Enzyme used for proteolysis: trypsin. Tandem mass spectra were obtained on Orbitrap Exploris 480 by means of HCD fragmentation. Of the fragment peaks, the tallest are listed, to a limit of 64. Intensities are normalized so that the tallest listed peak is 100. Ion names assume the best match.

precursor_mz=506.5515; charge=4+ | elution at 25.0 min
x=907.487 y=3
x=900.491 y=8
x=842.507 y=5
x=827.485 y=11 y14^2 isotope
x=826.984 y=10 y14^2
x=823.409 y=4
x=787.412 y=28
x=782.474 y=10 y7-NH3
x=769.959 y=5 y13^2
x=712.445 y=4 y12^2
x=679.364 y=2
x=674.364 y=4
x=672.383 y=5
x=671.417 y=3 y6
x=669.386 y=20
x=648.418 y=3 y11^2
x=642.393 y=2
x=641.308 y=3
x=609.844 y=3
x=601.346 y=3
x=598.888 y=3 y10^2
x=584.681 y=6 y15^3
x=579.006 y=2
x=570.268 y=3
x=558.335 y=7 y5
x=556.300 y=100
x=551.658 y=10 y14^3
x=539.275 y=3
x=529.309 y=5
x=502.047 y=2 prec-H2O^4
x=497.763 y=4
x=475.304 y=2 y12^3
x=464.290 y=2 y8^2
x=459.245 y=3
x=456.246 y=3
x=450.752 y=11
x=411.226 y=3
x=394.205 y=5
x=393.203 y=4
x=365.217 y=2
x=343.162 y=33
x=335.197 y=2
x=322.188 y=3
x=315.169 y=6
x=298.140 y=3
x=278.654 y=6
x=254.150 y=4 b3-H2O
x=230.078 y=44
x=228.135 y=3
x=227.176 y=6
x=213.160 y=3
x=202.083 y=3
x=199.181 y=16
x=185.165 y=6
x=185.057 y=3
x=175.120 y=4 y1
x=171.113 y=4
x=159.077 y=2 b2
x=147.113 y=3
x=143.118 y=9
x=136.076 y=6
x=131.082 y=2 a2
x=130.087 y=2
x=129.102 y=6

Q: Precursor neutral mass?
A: The m/z less the proton mass (1.00728), all multiplied by 4, is 2022.177 Da.

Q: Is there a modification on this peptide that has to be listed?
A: No.

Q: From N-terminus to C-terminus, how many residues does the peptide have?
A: 18 amino acid residues.

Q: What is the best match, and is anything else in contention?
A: GTLVNDQVLRQKINVVAR
Match confidence: 99%

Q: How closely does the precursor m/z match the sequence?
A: Error in ppm: +3.5 (calculated m/z 506.5497).